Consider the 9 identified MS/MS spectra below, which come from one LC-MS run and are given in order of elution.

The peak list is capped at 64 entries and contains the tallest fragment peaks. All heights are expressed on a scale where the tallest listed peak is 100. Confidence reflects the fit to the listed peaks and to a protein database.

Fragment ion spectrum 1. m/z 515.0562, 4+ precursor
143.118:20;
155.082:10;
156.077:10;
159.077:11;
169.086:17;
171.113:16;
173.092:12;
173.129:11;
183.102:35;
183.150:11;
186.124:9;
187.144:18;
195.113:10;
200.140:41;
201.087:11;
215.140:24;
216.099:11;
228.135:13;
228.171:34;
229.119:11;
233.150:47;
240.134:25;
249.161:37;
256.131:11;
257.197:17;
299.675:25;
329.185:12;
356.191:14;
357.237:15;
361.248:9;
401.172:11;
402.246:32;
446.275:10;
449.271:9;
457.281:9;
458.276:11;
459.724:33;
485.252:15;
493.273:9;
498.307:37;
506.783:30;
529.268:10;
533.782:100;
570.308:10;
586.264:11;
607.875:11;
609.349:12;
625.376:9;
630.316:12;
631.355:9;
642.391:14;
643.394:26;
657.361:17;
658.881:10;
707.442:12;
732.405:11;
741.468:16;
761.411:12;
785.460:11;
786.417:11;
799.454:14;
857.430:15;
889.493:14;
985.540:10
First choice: VKKVQSAVAEKKAEEAKTL (0.90)
Precursor error: +3.2 ppm | Species: Nitrospira moscoviensis
What each peak is: y2-H2O+ 215.140, b2+ 228.171, y2+ 233.150, y3+ 361.248, y11++ 609.349, y12++ 658.881, b7+ 741.468, y7+ 761.411, y8+ 889.493

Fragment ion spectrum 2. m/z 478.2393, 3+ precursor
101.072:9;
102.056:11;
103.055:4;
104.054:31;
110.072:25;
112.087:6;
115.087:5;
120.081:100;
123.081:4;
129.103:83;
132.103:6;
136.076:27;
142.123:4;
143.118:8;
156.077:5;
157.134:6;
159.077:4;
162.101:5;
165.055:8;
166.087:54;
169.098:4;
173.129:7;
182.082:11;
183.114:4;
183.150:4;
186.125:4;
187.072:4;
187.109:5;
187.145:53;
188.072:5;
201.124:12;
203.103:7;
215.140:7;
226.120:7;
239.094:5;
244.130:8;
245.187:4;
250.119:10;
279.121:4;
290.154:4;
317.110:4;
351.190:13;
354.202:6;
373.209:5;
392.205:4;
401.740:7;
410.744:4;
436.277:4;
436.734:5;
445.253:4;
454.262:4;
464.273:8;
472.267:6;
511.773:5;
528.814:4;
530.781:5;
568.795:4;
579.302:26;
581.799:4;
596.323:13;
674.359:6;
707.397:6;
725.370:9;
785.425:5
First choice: RGHLDKISDNMF (0.99)
Precursor error: +2.2 ppm | Species: Nitrospira moscoviensis
What each peak is: Imm-M 104.054, Imm-H 110.072, Imm-R-NH3 112.087, Imm-F 120.081, y1+ 166.087, IS-CO internal 173.129, IS-H2O internal 183.114, IS internal 201.124, DK internal 244.130, b5++ 290.154, SDN internal 317.110, b3+ 351.190, b6++ 354.202, b7-H2O++ 401.740, b7++ 410.744, a4+ 436.277, b8-H2O++ 445.253, b8++ 454.262, b4+ 464.273, b9++ 511.773, b10++ 568.795, b5+ 579.302, b6+ 707.397

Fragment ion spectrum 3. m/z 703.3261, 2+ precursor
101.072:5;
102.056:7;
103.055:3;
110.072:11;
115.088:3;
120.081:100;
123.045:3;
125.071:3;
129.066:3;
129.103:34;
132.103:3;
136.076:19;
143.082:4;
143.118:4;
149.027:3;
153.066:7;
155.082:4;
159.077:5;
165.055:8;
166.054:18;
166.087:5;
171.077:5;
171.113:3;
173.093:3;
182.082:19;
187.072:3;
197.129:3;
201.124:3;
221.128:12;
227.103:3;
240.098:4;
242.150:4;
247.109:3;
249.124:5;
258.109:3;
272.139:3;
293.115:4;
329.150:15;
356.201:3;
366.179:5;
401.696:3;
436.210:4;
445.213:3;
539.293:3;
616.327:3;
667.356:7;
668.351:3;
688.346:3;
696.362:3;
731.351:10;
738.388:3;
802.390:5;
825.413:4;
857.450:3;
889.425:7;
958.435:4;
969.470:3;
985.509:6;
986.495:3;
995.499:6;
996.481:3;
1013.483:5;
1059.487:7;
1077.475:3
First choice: AQRM(ox)LDASSTFY (0.99)
Precursor error: +2.3 ppm
What each peak is: Imm-Q 101.072, Imm-F 120.081, Imm-Y 136.076, AS internal 159.077, y1+ 182.082, DA internal 187.072, TF-CO internal 221.128, TF internal 249.124, y2+ 329.150, b3+ 356.201, b6++ 366.179, b7++ 401.696, b8-H2O++ 436.210, b8++ 445.213, b5+ 616.327, b6-CH4SO+ 667.356, b6+ 731.351, b7-CH4SO+ 738.388, b7+ 802.390, b8+ 889.425, b9-H2O+ 958.435, b10-H2O+ 1059.487

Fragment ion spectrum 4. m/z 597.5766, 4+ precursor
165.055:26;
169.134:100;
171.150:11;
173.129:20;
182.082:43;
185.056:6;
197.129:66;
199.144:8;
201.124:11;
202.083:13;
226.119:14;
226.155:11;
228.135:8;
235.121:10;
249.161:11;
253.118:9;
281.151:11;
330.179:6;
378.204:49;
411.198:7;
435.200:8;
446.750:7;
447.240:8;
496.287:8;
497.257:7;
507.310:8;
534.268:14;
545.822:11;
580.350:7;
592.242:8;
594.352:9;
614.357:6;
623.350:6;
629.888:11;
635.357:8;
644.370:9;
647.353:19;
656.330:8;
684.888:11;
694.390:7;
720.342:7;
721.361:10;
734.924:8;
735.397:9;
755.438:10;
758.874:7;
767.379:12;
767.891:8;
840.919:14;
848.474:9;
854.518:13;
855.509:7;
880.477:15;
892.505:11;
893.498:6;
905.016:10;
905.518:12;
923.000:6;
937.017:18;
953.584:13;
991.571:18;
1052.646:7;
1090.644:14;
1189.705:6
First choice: SNKM(ox)DKTVVVAVERSVIHPVY (0.99)
Precursor error: +3.9 ppm | Species: Nitrospira moscoviensis
What each peak is: y1+ 182.082, b2-NH3+ 185.056, b2+ 202.083, y2+ 281.151, b3+ 330.179, y3+ 378.204, b7++ 411.198, y4-H2O+ 497.257, b5+ 592.242, y11++ 635.357, y12++ 684.888, b6+ 720.342, b16++ 880.477, b17++ 937.017

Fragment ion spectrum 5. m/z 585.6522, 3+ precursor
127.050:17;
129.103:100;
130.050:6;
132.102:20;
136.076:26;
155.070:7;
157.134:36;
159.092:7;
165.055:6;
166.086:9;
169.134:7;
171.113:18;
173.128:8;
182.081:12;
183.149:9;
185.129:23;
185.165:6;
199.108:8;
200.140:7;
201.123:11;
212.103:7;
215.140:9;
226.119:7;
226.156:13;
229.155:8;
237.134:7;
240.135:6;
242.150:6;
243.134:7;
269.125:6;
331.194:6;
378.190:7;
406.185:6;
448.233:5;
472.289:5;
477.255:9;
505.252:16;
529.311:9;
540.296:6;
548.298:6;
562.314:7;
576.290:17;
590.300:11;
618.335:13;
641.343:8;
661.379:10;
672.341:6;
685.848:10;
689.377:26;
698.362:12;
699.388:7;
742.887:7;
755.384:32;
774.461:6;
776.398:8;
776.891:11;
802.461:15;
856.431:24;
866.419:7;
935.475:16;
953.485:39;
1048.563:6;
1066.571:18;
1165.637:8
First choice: IAGPNHVLPTGGTARFF (0.99)
Precursor error: +4.8 ppm | Species: Nitrospira moscoviensis
What each peak is: a2+ 157.134, y1+ 166.086, b2+ 185.129, AGP internal 226.119, b3+ 242.150, GPN internal 269.125, y7++ 378.190, GPNH internal 406.185, PNHV internal 448.233, y4+ 540.296, a6+ 562.314, b6+ 590.300, y5+ 641.343, a7+ 661.379, b7-NH3+ 672.341, b7+ 689.377, y6+ 698.362, y7+ 755.384, a8+ 774.461, b8+ 802.461, y8+ 856.431, y9-H2O+ 935.475, y9+ 953.485, y10-H2O+ 1048.563, y10+ 1066.571, y11+ 1165.637

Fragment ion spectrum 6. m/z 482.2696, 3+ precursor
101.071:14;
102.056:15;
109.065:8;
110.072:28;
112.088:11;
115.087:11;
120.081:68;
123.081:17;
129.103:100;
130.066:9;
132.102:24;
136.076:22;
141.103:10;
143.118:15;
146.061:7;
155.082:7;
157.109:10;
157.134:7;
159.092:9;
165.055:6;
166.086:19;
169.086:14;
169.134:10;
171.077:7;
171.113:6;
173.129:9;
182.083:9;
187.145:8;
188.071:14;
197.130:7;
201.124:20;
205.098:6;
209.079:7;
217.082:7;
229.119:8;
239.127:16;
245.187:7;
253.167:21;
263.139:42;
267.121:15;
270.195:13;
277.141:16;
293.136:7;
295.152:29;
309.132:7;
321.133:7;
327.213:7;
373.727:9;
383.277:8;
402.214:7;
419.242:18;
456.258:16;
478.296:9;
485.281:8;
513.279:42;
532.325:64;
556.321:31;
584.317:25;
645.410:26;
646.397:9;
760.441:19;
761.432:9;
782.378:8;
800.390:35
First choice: RIGEGATDILRPF (0.99)
Precursor error: +2.5 ppm | Species: Nitrospira moscoviensis
What each peak is: Imm-E 102.056, Imm-R-NH3 112.088, Imm-F 120.081, y1+ 166.086, b2-NH3+ 253.167, y2+ 263.139, b2+ 270.195, b3+ 327.213, ILR internal 383.277, y3-NH3+ 402.214, y3+ 419.242, b4+ 456.258, a5+ 485.281, b5+ 513.279, y4+ 532.325, a6+ 556.321, b6+ 584.317, y5+ 645.410, y6+ 760.441, b8-H2O+ 782.378, b8+ 800.390

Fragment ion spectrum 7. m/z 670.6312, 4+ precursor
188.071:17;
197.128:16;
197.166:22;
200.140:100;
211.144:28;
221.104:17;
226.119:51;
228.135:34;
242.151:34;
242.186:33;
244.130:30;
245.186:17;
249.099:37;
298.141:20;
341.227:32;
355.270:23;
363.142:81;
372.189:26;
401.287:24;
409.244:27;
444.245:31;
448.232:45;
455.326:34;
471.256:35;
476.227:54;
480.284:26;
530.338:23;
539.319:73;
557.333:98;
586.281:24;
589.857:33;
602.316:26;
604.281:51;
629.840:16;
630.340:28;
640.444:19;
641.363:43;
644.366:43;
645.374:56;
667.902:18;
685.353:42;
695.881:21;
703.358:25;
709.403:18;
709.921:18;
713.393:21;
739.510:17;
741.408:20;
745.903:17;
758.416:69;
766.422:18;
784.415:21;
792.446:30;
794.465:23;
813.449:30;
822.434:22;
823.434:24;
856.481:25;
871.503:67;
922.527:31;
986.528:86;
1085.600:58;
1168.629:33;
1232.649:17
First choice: IKALRPQIDKGNIM(ox)VDLNNERLL (0.99)
Precursor error: +2.1 ppm | Species: Nitrospira moscoviensis
What each peak is: b2+ 242.186, y2+ 245.186, ALR internal 341.227, y3+ 401.287, y4+ 530.338, b17+++ 641.363, y5+ 644.366, b12++ 667.902, y6+ 758.416, y21+++ 813.449, y7+ 871.503, y8+ 986.528, y9+ 1085.600, y10-CH4SO+ 1168.629, y10+ 1232.649

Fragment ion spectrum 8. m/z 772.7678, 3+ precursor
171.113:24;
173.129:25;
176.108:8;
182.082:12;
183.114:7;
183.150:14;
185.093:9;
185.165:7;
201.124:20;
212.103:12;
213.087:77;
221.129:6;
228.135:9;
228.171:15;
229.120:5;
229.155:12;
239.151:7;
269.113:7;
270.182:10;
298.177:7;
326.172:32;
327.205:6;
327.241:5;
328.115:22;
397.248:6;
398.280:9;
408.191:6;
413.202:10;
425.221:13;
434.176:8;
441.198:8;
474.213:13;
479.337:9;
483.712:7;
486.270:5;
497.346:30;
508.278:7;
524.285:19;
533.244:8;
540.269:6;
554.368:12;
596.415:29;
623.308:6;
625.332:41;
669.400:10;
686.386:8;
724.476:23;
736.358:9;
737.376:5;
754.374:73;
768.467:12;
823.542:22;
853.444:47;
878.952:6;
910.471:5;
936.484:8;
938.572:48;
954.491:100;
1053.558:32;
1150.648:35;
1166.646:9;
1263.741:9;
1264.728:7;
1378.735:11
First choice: AVVKVVQVDPDLVTVETVRSY (0.99)
Precursor error: +3.4 ppm | Species: Nitrospira moscoviensis
What each peak is: b2+ 171.113, VT-CO internal 173.129, y1+ 182.082, VT-H2O internal 183.114, DP-CO internal 185.093, VT internal 201.124, DP internal 213.087, VQ internal 228.135, VK internal 228.171, DL internal 229.120, y2+ 269.113, b3+ 270.182, PDL internal 326.172, VVQ internal 327.205, VVK internal 327.241, DPD internal 328.115, b4+ 398.280, y3-NH3+ 408.191, y3+ 425.221, DPDL internal 441.198, b5-H2O+ 479.337, ETVR internal 486.270, b5+ 497.346, y4+ 524.285, b6+ 596.415, y5+ 625.332, b7+ 724.476, y6-H2O+ 736.358, y6+ 754.374, b8+ 823.542, y7+ 853.444, y16++ 910.471, y8-H2O+ 936.484, b9+ 938.572, y8+ 954.491, y9+ 1053.558, b11+ 1150.648, y10+ 1166.646, b12+ 1263.741, y12+ 1378.735

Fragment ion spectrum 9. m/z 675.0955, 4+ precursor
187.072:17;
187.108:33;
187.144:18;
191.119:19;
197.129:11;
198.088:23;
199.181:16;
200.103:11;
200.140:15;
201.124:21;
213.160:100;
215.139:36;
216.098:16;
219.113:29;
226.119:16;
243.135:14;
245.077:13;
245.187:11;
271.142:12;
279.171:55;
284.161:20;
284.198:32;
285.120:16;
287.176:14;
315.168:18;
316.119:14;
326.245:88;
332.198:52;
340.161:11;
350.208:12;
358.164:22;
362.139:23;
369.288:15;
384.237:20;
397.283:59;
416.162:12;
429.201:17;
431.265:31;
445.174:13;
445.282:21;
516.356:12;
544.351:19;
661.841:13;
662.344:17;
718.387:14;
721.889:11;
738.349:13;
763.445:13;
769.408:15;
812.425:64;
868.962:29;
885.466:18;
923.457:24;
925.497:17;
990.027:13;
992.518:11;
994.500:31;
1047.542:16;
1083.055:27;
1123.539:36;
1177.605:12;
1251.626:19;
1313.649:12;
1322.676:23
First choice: VSGTGMADELISTIAKEAGKERGVDY (0.99)
Precursor error: +7.5 ppm | Species: Nitrospira moscoviensis
What each peak is: b2+ 187.108, GTG-H2O internal 198.088, GTG internal 216.098, b3-H2O+ 226.119, GKE internal 315.168, DEL internal 358.164, ADEL internal 429.201, y12++ 661.841, y12++ isotope 662.344, y13++ 718.387, y6+ 738.349, y15++ 812.425, y16++ 868.962, y8+ 923.457, y17++ 925.497, y18++ 990.027, y9+ 994.500, y19++ 1047.542, y20++ 1083.055, y10+ 1123.539, y11+ 1251.626, y12+ 1322.676

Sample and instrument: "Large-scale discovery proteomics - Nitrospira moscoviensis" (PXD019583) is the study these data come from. Sample origin: Nitrospira moscoviensis. Sample details: strain: M-1; genome: NZ_CP011801.1; material: cells; medium: NOB mineral salts medium with nitrite; setting: membrane bioreactor, steady state; extract: membrane protein fraction (DDM solubilised). Digestion of the proteins employed chymotrypsin. Spectra from Q Exactive.